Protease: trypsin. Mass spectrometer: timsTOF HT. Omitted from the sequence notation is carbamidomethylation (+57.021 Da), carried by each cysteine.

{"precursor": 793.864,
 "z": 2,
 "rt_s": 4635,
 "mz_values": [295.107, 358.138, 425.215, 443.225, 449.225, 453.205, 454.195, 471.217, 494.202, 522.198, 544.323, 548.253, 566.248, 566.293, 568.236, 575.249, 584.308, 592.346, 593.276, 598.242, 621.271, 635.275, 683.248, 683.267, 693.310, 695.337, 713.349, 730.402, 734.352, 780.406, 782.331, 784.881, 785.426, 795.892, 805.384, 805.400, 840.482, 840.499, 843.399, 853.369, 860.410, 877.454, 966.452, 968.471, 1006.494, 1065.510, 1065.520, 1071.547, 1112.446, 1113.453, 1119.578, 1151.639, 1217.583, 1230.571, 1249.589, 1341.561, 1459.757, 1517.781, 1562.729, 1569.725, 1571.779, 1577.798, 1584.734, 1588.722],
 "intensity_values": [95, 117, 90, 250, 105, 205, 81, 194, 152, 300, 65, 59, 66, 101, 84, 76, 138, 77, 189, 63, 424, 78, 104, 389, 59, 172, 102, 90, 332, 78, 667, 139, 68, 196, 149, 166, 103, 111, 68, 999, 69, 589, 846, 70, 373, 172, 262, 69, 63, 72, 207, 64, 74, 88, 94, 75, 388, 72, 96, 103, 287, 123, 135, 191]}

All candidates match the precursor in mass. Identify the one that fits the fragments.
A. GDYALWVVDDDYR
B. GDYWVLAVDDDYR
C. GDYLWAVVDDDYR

Best fit: B

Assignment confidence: 99%
Assigned peaks: 453.205 (y3) | 494.202 (a4) | 522.198 (b4) | 568.236 (y4) | 593.276 (a5) | 621.271 (b5) | 683.267 (y5) | 734.352 (b6) | 782.331 (y6) | 805.384 (b7) | 853.369 (y7) | 966.452 (y8) | 1065.520 (y9)